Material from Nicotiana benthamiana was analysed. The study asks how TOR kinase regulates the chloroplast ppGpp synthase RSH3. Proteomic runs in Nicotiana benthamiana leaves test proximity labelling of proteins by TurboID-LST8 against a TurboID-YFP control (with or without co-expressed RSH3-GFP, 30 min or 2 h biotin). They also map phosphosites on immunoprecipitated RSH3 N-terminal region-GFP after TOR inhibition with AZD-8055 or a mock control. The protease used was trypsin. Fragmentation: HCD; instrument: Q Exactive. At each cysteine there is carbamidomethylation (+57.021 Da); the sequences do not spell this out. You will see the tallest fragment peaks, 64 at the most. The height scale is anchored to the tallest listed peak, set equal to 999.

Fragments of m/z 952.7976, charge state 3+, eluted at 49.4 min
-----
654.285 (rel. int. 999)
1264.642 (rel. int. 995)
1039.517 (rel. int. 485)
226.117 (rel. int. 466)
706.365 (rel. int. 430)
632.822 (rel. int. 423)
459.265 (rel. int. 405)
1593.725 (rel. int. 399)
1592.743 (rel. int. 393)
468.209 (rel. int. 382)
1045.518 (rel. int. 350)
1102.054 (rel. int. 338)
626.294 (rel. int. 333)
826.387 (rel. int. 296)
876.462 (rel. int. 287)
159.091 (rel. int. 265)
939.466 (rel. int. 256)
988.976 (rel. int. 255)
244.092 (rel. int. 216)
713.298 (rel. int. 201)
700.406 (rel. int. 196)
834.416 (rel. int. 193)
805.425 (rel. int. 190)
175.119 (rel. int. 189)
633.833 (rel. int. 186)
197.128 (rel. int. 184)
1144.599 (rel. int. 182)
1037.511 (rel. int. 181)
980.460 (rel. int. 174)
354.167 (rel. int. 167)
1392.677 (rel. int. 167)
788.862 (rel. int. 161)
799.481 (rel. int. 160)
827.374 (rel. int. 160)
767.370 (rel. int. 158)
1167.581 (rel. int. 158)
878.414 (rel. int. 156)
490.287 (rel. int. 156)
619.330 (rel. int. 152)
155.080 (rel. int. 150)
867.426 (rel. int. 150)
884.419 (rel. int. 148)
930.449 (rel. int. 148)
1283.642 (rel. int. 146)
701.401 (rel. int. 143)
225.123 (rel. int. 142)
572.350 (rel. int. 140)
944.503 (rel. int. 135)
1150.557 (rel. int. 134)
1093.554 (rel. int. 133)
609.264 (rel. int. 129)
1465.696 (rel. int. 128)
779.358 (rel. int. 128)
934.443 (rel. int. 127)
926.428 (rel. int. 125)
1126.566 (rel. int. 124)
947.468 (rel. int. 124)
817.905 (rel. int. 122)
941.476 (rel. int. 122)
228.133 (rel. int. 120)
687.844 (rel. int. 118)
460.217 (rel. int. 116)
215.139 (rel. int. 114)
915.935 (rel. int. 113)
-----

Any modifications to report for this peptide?
Yes, record cyclisation to pyroglutamate on the N-terminus.

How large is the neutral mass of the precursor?
The m/z less the proton mass (1.00728), all multiplied by 3, is 2855.371 Da.

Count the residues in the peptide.
24 residues in total.

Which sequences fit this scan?
(pyro)-QLENWLIENHGFQPQYAVSELTEK
Match probability: 99%
Other possibilities: none

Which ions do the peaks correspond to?
159.091: Imm-W, 197.128: a2, 215.139: LT internal, 225.123: b2, 226.117: QP internal, 244.092: EN internal, 354.167: b3, 460.217: PQYA internal, 468.209: b4, 490.287: y4, 619.330: y5, 626.294: a5, 632.822: y11^2, 654.285: b5, 687.844: y12-H2O^2, 706.365: y6, 767.370: b6, 805.425: y7, 867.426: y15^2, 876.462: y8, 915.935: y16-NH3^2, 980.460: y17-NH3^2, 988.976: y17^2, 1039.517: y9, 1045.518: y18^2, 1093.554: y19-NH3^2, 1102.054: y19^2, 1150.557: y10-NH3, 1167.581: y10, 1264.642: y11, 1392.677: y12, 1592.743: b13

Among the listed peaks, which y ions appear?
y4, y5, y6, y7, y8, y9, y10, y11, y12, y15, y17, y18 and y19.

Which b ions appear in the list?
b2, b3, b4, b5, b6 and b13.